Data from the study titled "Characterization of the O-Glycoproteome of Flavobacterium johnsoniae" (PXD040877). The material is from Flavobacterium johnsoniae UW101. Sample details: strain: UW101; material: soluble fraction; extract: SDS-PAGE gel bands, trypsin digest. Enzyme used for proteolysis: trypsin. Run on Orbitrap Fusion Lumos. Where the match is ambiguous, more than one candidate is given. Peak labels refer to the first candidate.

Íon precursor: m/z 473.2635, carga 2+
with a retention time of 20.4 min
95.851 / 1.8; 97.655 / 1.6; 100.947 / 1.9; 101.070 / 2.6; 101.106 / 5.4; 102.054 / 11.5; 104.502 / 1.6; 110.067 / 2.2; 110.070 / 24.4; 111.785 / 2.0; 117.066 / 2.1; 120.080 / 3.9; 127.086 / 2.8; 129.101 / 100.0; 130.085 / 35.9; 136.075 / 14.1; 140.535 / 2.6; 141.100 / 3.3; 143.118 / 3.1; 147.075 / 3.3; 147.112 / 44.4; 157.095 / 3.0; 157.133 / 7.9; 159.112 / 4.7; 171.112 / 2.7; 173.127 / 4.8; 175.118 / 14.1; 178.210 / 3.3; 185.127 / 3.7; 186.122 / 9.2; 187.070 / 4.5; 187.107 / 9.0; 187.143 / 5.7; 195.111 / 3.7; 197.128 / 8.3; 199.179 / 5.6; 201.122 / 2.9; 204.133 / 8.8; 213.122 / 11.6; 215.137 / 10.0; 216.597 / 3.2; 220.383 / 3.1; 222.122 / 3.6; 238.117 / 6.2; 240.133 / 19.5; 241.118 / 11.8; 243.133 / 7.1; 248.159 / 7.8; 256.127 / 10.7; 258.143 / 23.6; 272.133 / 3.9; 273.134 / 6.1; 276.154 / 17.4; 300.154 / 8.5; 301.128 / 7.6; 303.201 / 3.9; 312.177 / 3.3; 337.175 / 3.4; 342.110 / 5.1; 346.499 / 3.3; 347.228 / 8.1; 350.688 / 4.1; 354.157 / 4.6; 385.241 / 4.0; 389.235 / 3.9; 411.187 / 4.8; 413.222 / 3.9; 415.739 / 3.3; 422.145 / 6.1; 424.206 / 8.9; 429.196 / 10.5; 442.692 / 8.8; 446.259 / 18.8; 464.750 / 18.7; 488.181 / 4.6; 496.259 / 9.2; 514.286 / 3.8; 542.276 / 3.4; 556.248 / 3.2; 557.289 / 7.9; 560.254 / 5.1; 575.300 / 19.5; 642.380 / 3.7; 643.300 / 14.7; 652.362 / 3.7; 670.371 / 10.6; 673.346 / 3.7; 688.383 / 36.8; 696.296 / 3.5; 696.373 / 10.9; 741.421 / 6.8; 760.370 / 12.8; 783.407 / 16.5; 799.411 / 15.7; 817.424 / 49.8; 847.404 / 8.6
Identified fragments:
y1-18: 129.101
y7: 817.424
y1: 147.112
y1-17: 130.085
y2-18: 258.143
y5: 575.300
precursor-17^2: 464.750
y2: 276.154
b7: 799.411
Imm-E: 102.054
b6: 670.371
internal LEDA: 429.196
internal DAI: 300.154
b5: 557.289
a1: 101.106
y3: 389.235
b6-18: 652.362
a6: 642.380
Top hit: KLEDAIEK (weak, 55%); KELDAIEK (weak, 45%)
The peaks leave doubt about the order of one residue pair.
Observed mass: 944.512 Da